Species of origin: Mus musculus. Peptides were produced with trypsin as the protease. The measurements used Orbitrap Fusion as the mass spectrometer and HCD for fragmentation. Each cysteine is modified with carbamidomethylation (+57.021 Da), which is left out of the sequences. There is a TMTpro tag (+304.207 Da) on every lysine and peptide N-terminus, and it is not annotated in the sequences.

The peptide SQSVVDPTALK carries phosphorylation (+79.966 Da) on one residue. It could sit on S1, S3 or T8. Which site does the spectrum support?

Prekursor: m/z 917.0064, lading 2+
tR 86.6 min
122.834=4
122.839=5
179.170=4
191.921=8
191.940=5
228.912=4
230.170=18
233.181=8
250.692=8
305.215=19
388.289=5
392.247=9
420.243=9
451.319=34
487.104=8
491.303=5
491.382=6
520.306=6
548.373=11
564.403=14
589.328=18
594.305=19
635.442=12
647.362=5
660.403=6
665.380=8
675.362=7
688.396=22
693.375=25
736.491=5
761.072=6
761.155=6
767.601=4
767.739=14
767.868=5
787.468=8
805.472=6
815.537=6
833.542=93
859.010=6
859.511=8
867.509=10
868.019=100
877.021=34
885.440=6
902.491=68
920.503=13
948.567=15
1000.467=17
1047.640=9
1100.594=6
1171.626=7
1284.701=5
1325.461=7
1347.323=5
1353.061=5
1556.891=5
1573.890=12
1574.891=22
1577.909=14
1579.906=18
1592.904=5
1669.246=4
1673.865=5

Supporting ion data: b1 at 392.247 and b2 at 520.306. Fit: S3, not S1. y5 at 833.542, y6 at 948.567 and b6 at 1000.467 will fit S3 but will not fit T8. SQS(+79.97)VVDPTALK, with S3 as the site.

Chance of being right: 99%
Fragment ions: 451.319 y1, 564.403 y2, 635.442 y3, 736.491 y4, 833.542 y5, 948.567 y6, 1047.640 y7, 392.247 b1, 520.306 b2, 885.440 b5, 1000.467 b6, 815.537 y5-H2O, 589.328 b3-H3PO4, 688.396 b4-H3PO4, 787.468 b5-H3PO4, 902.491 b6-H3PO4, 1100.594 b8-H3PO4, 1171.626 b9-H3PO4, 868.019 parent-H3PO4++, 305.215 cleaved tag